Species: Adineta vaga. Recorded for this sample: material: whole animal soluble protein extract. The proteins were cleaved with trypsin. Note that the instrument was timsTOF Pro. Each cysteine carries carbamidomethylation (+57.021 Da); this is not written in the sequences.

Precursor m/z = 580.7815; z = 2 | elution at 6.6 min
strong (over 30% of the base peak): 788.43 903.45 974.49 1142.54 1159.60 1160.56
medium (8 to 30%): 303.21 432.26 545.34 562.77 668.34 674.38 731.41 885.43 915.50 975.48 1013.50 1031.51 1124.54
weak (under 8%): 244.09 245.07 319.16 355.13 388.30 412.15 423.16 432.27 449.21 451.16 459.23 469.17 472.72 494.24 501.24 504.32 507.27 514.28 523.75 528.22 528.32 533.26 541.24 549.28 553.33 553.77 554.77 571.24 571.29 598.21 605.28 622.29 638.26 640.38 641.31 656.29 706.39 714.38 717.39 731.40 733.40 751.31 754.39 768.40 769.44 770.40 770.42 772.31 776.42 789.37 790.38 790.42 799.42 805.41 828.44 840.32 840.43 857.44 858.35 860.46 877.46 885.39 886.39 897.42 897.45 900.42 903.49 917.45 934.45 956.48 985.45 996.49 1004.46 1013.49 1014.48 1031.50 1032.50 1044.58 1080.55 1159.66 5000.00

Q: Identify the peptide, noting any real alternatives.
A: EGADGGELEKR
Estimated probability: 99%
Alternatives: -

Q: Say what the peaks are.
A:
  303.21 y2
  432.26 y3
  545.34 y4
  674.38 y5
  731.41 y6
  788.43 y7
  903.45 y8
  974.49 y9
  1031.51 y10
  858.35 b9
  528.32 y4-NH3
  714.38 y6-NH3
  770.42 y7-H2O
  956.48 y9-H2O
  1013.50 y10-H2O
  1014.48 y10-NH3
  355.13 b4-H2O
  412.15 b5-H2O
  469.17 b6-H2O
  598.21 b7-H2O
  1160.56 prec
  244.09 internal GAD